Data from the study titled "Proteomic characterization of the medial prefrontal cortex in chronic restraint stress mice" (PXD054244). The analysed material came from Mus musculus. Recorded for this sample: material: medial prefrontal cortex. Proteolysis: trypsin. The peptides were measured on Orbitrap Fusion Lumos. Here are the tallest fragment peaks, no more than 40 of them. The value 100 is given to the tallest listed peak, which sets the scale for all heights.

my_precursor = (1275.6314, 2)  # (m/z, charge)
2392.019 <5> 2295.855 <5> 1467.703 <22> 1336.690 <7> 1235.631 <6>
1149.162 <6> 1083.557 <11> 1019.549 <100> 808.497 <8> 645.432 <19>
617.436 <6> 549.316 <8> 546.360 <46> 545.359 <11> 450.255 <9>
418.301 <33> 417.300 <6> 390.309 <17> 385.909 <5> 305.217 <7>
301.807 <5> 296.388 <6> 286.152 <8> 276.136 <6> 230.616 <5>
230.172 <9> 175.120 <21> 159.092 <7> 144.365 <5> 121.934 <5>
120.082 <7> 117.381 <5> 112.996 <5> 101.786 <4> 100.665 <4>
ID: [+304.2071]-LQVYC[+57.0215]DMTTDGGGWIVFQR (prob. 0.99)
Mods: a TMTpro tag on the N-terminus and carbamidomethylation on C5; Formula: C107[13C]7H173N27[15N]2O33S2; Theoretical neutral mass: 2549.2368 Da; Mass error: +4.5 ppm; Backbone bonds with an ion: 11 of 18; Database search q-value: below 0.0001; Protein match: Tenascin-R (Tnr, Q8BYI9); Residues whose order the peaks leave open: C5-D6, T9-D10, G11-I15, F17-Q18
Fragment assignments: 120.082 = imm(F); 159.092 = imm(W); 175.120 = y1; 276.136 = internal FQ; 286.152 = y2-NH3; 305.217 = whole tag; 390.309 = a1; 418.301 = b1; 450.255 = y3; 546.360 = b2; 549.316 = y4; 617.436 = a3; 645.432 = b3; 808.497 = b4; 1019.549 = y9; 1083.557 = b6; 1235.631 = y11; 1336.690 = y12; 1467.703 = y13